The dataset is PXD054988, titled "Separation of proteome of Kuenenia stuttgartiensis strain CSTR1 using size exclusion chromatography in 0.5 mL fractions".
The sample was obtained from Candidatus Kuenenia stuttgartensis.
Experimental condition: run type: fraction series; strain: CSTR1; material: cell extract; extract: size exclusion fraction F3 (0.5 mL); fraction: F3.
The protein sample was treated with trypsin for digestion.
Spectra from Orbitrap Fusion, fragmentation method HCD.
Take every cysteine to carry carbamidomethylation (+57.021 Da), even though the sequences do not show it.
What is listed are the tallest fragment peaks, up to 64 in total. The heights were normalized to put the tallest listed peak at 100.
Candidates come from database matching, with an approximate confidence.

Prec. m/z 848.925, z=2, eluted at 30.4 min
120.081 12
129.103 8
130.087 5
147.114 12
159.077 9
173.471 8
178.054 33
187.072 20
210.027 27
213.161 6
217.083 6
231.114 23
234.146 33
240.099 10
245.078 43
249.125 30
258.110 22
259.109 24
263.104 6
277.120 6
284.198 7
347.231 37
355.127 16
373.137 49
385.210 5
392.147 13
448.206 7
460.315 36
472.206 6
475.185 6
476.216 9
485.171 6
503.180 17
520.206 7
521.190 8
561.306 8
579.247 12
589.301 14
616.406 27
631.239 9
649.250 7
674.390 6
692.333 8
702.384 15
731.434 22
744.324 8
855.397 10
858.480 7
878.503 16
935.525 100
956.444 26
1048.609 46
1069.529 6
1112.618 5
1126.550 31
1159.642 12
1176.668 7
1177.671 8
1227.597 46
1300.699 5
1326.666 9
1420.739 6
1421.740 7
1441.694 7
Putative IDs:
1) EFDEQLGFDGVILSK - firm
PTMs: none
Chemical formula: C77H117N17O26
Explained intensity: 56%
Bonds covered: 12 of 14
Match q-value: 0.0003
Protein: Signal recognition particle protein (Ffh, Q1Q248)
Organism: Kuenenia stuttgartiensis
Precursor neutral mass: 1695.835 Da
Order not shown by the fragments: E1-F2, G10-V11
Peak identities:
mz,ion
120.081,immonium F
129.103,y1-H2O
130.087,y1-NH3
147.114,y1
213.161,int(VI)
217.083,int(DE-CO)
234.146,y2
245.078,int(DE)
249.125,a2
259.109,b2-H2O
263.104,int(FD)
277.120,b2
347.231,y3
385.210,int(DGVI)
392.147,b3
460.315,y4
503.180,b4-H2O
520.206,int(FDEQ)
521.190,b4
616.406,y6
631.239,b5-H2O
649.250,b5
731.434,y7
744.324,b6-H2O
878.503,y8
935.525,y9
1048.609,y10
1159.642,y11-NH3
1176.668,y11
1177.671,y11 iso1
1420.739,y13
1421.740,y13 iso1
Likely interfering peptide: DAADVTGITYIMDADK (2+), giving b2 187.072, b3 258.110, b4 373.137, y4 448.206, b5 472.206, y5 579.247, y6 692.333, y7 855.397, y8 956.444, y9 1069.529, y10 1126.550, y11 1227.597, y12 1326.666, y13 1441.694